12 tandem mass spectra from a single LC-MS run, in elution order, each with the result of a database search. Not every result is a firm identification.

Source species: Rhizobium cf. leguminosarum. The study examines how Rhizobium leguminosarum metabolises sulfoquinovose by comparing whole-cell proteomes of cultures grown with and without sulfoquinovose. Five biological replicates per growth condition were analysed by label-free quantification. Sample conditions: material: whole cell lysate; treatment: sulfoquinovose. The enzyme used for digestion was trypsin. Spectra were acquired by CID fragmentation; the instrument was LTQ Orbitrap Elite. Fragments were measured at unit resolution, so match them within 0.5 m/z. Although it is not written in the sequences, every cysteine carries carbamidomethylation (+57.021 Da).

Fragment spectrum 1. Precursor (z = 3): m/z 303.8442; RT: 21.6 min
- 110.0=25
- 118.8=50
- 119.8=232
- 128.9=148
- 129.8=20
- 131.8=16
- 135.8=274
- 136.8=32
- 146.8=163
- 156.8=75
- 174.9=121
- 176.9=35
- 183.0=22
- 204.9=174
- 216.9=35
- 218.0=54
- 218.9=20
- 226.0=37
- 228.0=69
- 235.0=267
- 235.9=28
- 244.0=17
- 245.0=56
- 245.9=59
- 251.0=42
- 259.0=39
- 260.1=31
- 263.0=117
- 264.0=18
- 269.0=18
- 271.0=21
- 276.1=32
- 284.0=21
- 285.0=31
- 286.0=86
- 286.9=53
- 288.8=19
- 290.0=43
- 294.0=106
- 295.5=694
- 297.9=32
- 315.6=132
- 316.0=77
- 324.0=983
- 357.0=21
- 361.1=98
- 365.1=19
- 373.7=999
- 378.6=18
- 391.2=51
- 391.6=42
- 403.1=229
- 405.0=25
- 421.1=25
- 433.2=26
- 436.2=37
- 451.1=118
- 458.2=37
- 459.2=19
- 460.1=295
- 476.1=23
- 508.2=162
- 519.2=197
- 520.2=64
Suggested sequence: YVKPQFK
Confidence in the match: 85%
Marked peaks: y1 (146.8), y2 (294.0), y4 (519.2), y5^2+ (324.0), y6^2+ (373.7), b2 (263.0), b3 (391.2), y1-H2O (128.9), a2 (235.0), imm F (119.8), y4 isotope (520.2)

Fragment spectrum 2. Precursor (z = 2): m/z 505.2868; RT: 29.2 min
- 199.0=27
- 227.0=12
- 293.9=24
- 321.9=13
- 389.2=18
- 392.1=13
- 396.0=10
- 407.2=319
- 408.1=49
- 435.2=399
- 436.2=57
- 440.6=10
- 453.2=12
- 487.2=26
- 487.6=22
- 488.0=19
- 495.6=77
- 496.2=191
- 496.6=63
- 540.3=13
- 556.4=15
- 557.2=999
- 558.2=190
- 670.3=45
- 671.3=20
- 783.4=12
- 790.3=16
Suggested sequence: EPIIPAGANK
Confidence in the match: 90%
Marked peaks: y4 (389.2), y6 (557.2), y7 (670.3), b2 (227.0), b4 (453.2), b4-H2O (435.2), a2 (199.0), p-H2O^2+ (496.2), y6 isotope (558.2), y7 isotope (671.3)

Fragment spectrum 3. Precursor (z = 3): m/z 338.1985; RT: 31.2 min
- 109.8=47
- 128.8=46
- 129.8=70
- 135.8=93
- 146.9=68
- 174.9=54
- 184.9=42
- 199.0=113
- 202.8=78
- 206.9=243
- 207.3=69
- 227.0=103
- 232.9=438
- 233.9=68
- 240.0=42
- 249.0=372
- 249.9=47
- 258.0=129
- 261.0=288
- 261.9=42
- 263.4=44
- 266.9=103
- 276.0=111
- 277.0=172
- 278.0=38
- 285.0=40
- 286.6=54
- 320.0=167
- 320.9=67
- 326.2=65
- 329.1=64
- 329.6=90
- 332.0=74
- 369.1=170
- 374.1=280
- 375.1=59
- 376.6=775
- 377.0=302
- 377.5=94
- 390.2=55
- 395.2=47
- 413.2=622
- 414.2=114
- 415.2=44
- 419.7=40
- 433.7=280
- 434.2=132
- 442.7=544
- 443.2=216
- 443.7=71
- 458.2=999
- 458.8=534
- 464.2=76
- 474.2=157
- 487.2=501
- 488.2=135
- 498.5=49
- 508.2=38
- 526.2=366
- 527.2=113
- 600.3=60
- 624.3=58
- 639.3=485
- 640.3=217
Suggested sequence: not identified

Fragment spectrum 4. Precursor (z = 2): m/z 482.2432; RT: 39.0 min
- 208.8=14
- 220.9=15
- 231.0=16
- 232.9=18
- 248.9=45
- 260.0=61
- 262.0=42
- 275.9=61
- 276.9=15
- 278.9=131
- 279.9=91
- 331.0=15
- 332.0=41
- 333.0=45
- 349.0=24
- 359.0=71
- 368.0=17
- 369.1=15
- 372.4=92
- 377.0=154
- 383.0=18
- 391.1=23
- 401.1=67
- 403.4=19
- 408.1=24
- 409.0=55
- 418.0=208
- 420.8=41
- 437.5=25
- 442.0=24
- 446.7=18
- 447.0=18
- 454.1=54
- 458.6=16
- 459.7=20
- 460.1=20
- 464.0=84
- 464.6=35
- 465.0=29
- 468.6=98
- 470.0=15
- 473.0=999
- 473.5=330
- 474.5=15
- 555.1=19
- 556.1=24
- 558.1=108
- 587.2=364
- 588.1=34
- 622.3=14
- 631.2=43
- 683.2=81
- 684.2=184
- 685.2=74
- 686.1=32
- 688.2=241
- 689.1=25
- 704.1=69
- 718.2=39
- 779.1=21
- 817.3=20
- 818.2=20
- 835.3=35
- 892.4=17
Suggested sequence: AGFTPDDLK
Confidence in the match: 85%
Marked peaks: y2 (260.0), y5 (587.2), y6 (688.2), y7 (835.3), y7^2+ (418.0), b3 (275.9), b4 (377.0), b7 (704.1), b4-H2O (359.0), a4 (349.0), p-H2O^2+ (473.0), y5 isotope (588.1), y6 isotope (689.1)

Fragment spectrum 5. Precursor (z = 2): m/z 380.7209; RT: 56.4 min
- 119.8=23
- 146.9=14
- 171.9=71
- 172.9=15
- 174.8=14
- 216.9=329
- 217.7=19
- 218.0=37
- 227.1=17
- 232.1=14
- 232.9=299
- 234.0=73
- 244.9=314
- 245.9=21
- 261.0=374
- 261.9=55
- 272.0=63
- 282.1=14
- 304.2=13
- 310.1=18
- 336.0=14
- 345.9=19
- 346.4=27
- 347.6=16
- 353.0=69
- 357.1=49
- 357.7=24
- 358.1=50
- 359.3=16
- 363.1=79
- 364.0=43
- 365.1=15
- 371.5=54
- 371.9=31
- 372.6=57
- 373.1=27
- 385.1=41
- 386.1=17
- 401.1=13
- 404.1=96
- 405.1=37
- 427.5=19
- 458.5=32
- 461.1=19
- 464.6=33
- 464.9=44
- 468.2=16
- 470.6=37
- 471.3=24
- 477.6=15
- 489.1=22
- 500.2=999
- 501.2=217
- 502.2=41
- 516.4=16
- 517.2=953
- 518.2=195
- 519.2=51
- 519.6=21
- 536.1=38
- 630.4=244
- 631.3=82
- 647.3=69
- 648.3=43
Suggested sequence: unassigned

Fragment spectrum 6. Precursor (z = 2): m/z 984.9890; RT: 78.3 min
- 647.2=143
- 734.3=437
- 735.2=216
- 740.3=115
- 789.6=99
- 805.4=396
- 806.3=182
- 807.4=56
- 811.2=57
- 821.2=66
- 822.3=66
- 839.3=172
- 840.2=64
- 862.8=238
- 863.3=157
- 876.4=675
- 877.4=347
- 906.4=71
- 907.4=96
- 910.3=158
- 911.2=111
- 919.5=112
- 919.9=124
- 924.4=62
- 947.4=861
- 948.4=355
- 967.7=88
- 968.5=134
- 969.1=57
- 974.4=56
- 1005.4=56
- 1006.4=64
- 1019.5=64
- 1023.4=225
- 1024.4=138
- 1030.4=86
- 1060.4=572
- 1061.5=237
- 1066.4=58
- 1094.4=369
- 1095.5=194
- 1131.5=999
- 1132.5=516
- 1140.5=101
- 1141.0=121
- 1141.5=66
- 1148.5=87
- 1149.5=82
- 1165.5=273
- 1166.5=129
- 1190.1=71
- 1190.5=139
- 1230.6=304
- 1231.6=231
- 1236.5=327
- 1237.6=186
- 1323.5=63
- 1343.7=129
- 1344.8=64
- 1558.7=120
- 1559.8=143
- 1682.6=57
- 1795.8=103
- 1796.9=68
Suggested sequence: unassigned

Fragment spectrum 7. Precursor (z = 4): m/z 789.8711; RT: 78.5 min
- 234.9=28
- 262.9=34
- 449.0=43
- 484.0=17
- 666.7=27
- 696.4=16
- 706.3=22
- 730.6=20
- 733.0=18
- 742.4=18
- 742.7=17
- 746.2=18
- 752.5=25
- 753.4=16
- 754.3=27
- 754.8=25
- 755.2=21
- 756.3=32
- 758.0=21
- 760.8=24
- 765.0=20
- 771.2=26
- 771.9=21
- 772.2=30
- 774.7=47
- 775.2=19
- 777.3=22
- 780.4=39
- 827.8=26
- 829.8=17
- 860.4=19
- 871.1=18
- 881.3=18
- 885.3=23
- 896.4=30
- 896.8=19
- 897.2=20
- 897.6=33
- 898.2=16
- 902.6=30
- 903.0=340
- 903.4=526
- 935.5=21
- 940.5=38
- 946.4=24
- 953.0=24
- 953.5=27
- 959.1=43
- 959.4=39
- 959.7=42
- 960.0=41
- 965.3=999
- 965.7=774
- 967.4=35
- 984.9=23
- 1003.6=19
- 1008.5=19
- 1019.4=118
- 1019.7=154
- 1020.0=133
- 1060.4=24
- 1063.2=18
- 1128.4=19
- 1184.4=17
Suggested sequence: VYGEPLIQHLTLDESEYSDPDWDHAAR
Confidence in the match: 80%
Competing matches: VYGEPLIQHLTLDESEYSNPDWDHAAR with an M+1 precursor (confidence 15%)
Marked peaks (best match): y8 (967.4), y11^2+ (666.7), y13^2+ (774.7), y16^2+ (953.5), y18^2+ (1060.4), y23^3+ (903.4), y25^3+ (965.3), y26^3+ (1019.7), b2 (262.9), b4 (449.0), b7 (772.2), b7-H2O (754.3), b9-H2O (1019.4), a2 (234.9)

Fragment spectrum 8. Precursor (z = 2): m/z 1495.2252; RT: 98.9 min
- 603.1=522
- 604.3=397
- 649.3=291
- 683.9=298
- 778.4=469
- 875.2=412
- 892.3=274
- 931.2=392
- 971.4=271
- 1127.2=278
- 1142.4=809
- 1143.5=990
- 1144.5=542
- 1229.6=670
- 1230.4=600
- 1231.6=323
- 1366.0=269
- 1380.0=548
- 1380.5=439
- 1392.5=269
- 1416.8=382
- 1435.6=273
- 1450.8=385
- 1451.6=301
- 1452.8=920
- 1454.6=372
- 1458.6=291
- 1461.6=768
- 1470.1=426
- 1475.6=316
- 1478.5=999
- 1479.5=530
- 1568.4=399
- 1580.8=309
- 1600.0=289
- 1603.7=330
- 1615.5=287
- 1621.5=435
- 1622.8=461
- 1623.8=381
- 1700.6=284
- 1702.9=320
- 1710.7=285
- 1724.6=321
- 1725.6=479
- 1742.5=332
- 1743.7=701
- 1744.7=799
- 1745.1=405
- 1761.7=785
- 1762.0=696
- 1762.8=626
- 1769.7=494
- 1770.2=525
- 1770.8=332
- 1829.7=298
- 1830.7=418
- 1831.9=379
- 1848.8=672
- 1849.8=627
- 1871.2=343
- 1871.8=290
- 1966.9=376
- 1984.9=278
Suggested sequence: LTGTYLENNNTFQTYSPVIDDSLLDR
Confidence in the match: 90%
Marked peaks: y5 (603.1), y10 (1142.4), y11 (1229.6), y12 (1392.5), y14 (1621.5), b6 (649.3), b7 (778.4), b8 (892.3), b8-NH3 (875.2), b16-H2O (1829.7), y11 isotope (1230.4)

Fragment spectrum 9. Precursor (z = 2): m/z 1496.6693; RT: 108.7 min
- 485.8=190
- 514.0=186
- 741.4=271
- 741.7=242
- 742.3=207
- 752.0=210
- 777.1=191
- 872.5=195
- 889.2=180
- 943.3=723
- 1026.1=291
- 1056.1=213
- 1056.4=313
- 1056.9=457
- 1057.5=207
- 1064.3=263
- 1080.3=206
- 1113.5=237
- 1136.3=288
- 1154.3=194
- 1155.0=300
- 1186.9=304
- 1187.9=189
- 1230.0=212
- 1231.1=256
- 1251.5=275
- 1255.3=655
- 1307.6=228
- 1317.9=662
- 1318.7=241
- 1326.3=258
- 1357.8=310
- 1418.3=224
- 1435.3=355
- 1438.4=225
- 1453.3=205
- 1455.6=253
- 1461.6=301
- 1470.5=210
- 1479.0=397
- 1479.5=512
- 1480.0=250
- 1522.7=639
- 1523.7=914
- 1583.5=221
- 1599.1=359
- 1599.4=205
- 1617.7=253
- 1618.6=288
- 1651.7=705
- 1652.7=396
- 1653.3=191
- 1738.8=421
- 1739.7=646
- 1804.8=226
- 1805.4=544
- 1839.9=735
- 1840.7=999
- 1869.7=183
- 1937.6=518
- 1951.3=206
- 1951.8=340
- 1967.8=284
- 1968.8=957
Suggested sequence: NEDNFGYNAQTSEYGDMIAMGIVDPLK
Confidence in the match: 90%
Marked peaks: y7 (741.4), y8 (872.5), y9 (943.3), y10 (1056.4), y14 (1522.7), y15 (1651.7), y16 (1738.8), y17 (1839.9), y18 (1967.8), y22^2+ (1186.9), y24^2+ (1317.9), b13 (1470.5), b10-NH3 (1136.3), y15 isotope (1652.7), y17 isotope (1840.7)

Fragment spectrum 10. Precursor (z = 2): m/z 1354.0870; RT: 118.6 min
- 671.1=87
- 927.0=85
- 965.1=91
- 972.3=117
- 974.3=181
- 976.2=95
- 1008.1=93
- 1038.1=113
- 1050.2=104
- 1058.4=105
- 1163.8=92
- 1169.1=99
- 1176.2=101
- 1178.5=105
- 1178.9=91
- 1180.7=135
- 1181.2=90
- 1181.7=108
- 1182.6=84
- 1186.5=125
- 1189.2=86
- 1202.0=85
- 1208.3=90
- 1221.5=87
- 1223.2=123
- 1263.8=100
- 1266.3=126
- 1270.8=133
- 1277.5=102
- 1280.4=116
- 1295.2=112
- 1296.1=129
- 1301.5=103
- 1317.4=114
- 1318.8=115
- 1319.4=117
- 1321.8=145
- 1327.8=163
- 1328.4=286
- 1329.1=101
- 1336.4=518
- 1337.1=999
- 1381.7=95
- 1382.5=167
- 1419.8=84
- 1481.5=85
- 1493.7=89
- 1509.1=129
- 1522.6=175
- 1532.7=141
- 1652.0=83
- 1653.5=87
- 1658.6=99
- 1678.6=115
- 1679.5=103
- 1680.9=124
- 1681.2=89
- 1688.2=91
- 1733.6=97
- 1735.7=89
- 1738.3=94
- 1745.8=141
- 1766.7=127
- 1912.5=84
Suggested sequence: unidentified

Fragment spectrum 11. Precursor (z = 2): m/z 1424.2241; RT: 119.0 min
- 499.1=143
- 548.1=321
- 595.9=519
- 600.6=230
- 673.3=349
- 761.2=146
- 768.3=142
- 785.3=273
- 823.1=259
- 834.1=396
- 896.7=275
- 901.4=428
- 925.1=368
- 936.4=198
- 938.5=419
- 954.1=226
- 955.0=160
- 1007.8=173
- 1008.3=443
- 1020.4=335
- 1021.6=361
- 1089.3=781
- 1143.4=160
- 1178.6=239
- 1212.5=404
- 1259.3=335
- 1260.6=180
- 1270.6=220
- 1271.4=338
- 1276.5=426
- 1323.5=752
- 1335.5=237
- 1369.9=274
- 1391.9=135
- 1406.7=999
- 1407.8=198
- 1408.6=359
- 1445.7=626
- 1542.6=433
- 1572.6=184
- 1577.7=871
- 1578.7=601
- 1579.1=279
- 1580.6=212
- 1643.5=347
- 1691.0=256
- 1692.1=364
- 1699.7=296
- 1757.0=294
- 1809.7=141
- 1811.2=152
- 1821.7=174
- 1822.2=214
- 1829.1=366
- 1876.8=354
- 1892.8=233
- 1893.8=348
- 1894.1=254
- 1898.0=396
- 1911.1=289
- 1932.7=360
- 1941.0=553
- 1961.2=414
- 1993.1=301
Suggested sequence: EQSQQALGLAMLGLMQQLSFEAAQVR
Confidence in the match: 90%
Marked peaks: y6 (673.3), y9 (1020.4), y11 (1276.5), y13^2+ (761.2), y14 (1577.7), y15 (1691.0), y16 (1822.2), y17 (1892.8), b7 (785.3), b12 (1270.6), b16 (1699.7), b18 (1941.0), b7-NH3 (768.3), b9-NH3 (938.5), b17-H2O (1809.7), y14 isotope (1578.7)

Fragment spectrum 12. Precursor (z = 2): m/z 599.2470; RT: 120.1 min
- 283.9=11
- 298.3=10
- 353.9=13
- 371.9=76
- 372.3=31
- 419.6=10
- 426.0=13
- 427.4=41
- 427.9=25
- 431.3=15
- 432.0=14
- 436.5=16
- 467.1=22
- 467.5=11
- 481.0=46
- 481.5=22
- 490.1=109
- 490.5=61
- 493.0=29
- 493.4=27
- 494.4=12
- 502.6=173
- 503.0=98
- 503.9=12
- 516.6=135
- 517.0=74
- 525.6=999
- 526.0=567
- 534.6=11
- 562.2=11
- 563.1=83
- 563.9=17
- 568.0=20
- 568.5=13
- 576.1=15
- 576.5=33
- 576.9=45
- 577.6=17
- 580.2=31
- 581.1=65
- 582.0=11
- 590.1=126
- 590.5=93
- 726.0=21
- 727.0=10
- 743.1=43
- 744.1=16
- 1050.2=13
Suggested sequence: none found